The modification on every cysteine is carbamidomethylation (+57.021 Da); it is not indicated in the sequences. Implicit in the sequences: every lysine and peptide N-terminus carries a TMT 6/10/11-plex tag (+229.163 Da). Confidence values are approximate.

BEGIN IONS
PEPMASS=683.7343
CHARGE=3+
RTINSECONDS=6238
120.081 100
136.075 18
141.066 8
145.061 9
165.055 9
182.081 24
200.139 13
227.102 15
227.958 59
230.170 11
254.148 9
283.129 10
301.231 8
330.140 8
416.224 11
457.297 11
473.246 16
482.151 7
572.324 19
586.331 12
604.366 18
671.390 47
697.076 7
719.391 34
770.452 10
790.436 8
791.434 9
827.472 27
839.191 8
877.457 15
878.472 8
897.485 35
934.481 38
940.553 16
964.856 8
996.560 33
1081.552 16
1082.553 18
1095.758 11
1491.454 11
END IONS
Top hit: NVEVPEVIIGAILGPSGR, 99%
Modified residues: only the fixed ones
Calculated monoisotopic mass: 2048.1833 Da
Error: -1.1 ppm
Explained intensity: 31%
Bonds covered: 10 of 17
Precursor neutral mass: 2048.181 Da
Ions assigned:
ion	m/z
b4	671.390
b6	897.485
b7	996.560
y9	827.472
b3	572.324
y5	473.246
y10	940.553
y6	586.331
intact tag	230.170
y4	416.224
y8	770.452

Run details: This one is from Drosophila melanogaster. Conditions of this sample: material: embryos; time: 18-24 h after egg laying; extract: anti-HA immunoprecipitation; mixed conditions: BRWD3-HA IP and Oregon-R control IP, 3 replicates each. The protease here was trypsin. These are HCD spectra acquired on Orbitrap Fusion.